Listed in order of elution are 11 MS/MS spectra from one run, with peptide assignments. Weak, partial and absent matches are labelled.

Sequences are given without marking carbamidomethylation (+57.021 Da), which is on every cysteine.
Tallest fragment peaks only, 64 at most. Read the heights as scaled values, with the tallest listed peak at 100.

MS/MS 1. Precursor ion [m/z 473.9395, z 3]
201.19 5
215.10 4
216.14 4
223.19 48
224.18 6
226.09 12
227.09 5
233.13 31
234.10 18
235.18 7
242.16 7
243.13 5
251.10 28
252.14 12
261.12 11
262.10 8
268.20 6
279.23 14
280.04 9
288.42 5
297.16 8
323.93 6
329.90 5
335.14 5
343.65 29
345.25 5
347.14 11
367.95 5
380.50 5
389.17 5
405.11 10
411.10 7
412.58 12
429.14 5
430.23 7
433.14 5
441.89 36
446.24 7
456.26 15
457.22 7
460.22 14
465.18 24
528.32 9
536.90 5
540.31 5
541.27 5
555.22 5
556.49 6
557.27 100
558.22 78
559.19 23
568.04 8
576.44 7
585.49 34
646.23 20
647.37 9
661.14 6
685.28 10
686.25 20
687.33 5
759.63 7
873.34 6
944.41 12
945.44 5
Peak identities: no assignments
Best match: no peptide assigned

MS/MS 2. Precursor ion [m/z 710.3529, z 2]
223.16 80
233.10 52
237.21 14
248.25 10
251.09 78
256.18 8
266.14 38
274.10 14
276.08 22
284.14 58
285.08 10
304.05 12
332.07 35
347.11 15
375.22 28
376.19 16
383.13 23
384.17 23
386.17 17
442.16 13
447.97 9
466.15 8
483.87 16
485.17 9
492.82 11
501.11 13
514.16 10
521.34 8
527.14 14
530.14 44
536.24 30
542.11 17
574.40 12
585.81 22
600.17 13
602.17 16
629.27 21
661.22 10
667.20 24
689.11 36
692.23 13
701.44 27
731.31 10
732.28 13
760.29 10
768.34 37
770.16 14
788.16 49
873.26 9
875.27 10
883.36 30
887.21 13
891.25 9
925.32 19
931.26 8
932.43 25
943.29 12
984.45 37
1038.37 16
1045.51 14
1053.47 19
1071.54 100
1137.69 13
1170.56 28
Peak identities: {"574.40": "y5", "689.11": "y6 +D", "932.43": "y8 +DK", "304.05": "b3 +M[Oxidation]VG", "731.31": "b7", "485.17": "y4-18", "276.08": "a3", "347.11": "a4", "375.22": "y3 or b4", "1045.51": "y9 or b10", "701.44": "parent-18^2"}
Best match: M[Oxidation]VGAIDKDAQEAR 30%

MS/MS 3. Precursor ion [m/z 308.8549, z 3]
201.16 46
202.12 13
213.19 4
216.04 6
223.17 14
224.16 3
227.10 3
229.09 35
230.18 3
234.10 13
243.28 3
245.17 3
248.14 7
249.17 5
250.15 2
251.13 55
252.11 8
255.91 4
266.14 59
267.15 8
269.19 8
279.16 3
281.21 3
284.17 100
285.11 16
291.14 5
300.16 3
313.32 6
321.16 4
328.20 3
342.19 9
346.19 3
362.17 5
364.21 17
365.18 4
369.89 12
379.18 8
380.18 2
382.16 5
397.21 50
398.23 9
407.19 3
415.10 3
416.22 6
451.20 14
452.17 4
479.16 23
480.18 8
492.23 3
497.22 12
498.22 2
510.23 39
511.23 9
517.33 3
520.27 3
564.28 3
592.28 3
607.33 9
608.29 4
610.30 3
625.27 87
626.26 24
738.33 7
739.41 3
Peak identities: {"284.17": "y2 +HK", "397.21": "y3 +L", "510.23": "y4 +I", "625.27": "y5 +D", "738.33": "y6 +L", "369.89": "y6^2", "300.16": "b3 +SVL", "415.10": "b4 +D", "266.14": "y2-18", "607.33": "y5-18", "398.23": "y3+i", "511.23": "y4+i", "608.29": "y5-18+i", "626.26": "y5+i", "739.41": "y6+i"}
Best match: SVLDILHK 85%
Chemical formula: C42H73N11O12
Cleavages seen: 5 of 7
Protein match: 3-dehydroquinate dehydratase (aroD, P35146)
Species: Bacillus subtilis
Order taken from the database: S1-V2, H7-K8

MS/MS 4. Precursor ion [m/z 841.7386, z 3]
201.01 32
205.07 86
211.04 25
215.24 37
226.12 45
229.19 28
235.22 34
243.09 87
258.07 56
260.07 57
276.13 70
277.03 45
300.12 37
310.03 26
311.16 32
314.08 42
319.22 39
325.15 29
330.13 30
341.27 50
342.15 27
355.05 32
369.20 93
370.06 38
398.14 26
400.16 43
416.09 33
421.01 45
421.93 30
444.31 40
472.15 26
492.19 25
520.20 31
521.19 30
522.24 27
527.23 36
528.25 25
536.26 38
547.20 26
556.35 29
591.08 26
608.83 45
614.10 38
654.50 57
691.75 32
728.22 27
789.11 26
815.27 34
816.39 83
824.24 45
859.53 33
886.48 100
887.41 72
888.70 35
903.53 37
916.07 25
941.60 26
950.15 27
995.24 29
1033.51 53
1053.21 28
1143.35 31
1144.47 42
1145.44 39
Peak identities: {"416.09": "y4", "547.20": "y5 +M", "1033.51": "y9", "691.75": "y12^2 +PDH", "201.01": "b2 +EA", "314.08": "b3 +L", "341.27": "y3-18", "941.60": "y17-18^2", "916.07": "b16-18^2"}
Best match: EALYFTSVTEPDHPFNQMGALR 85%
Chemical formula: C113H167N29O35S
Cleavages seen: 6 of 21
Protein match: Dynamin-like protein A (dynA, P54159)
Species: Bacillus subtilis
Order taken from the database: E1-A2, Y4-E10, P11-H13, P14-Q17, G19-R22

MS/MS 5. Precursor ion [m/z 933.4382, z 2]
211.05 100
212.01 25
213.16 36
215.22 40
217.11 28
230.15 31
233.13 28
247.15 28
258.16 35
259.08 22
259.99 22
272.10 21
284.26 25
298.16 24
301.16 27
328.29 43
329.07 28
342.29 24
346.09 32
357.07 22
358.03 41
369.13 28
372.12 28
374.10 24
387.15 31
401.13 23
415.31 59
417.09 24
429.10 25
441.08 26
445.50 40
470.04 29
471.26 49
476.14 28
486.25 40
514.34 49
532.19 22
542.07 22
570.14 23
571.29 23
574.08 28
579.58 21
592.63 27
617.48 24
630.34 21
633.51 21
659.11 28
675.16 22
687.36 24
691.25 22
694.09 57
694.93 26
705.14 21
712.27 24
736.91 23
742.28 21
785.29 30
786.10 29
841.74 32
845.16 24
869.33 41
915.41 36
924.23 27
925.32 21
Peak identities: no assignments
Best match: unknown

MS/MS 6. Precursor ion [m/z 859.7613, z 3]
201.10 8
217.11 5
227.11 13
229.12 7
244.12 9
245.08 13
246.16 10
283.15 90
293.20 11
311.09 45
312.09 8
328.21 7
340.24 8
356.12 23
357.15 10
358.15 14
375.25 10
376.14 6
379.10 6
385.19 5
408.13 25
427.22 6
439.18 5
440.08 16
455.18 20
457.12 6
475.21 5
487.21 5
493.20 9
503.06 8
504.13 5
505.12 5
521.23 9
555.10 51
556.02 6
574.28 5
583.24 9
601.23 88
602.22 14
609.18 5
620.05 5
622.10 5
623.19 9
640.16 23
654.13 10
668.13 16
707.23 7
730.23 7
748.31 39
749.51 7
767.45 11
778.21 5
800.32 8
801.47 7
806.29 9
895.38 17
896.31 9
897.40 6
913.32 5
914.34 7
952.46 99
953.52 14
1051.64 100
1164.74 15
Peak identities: no assignments
Best match: unknown

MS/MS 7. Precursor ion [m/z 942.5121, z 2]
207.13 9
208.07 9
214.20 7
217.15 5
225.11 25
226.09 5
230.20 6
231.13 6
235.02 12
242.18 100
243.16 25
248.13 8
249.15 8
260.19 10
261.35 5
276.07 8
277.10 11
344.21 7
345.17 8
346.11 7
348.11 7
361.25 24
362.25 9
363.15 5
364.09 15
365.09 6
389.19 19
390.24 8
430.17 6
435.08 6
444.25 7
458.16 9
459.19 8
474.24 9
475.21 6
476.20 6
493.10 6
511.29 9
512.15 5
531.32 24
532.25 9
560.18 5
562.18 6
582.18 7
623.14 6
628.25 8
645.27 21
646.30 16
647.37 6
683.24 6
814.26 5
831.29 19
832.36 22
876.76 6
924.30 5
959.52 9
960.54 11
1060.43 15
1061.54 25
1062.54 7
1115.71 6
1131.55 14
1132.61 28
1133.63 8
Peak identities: no assignments
Best match: unknown

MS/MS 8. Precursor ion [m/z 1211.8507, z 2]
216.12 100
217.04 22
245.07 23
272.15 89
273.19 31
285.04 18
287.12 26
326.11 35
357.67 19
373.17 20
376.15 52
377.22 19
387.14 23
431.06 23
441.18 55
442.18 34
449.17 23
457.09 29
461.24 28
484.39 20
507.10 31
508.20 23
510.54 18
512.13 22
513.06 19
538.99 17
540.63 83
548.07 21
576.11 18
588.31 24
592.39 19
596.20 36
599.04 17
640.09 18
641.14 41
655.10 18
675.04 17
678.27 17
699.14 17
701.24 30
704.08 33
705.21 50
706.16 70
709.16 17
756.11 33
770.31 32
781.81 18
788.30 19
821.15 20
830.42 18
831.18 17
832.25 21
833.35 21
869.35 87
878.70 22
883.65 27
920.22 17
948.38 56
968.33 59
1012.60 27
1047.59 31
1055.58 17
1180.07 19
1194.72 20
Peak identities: no assignments
Best match: unidentified

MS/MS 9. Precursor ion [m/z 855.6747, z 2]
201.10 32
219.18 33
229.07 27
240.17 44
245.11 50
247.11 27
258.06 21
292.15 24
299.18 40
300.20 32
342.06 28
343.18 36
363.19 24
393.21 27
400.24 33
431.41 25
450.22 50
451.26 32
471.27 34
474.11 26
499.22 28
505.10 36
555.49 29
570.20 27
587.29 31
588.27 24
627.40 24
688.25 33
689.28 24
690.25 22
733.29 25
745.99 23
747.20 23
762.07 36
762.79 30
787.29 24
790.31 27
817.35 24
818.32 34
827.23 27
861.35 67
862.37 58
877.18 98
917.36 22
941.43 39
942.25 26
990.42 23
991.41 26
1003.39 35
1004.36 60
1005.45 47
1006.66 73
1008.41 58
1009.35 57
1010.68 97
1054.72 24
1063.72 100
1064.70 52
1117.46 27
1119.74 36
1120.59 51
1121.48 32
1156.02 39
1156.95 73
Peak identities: no assignments
Best match: unidentified

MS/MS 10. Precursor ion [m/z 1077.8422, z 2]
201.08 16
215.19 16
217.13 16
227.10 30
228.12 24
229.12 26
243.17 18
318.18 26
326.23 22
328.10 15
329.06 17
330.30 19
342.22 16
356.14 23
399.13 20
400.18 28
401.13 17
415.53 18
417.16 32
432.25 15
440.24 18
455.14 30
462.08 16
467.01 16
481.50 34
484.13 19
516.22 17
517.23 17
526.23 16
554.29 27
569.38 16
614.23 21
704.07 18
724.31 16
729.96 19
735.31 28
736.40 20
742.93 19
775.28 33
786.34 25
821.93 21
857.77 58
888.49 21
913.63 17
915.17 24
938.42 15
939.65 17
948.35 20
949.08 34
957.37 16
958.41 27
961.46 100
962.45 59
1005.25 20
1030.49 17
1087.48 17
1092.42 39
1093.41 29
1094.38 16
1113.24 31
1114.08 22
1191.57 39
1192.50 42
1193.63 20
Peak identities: no assignments
Best match: not identified

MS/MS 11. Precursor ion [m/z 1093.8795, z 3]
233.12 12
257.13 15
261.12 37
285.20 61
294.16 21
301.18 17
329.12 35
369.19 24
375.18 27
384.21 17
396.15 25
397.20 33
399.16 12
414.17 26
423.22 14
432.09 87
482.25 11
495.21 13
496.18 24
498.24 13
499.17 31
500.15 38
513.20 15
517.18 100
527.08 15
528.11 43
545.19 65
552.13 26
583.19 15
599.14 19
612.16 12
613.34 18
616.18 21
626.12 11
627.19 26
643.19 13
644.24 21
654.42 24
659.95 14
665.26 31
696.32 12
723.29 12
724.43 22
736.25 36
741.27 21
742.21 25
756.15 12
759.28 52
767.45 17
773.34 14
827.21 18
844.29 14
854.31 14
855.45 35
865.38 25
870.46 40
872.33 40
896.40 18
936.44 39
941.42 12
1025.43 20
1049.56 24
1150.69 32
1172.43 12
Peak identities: no assignments
Best match: none found

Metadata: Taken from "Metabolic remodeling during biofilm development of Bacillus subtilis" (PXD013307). Sample organism: Bacillus subtilis subsp. subtilis NCIB 3610 = ATCC 6051 = DSM 10. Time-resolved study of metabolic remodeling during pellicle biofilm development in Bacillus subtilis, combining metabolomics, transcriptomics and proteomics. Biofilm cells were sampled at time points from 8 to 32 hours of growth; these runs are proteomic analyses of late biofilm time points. Cleavage enzyme: trypsin. Tandem mass spectra were obtained by HCD. Fragments were measured at unit resolution, so match them within 0.5 m/z.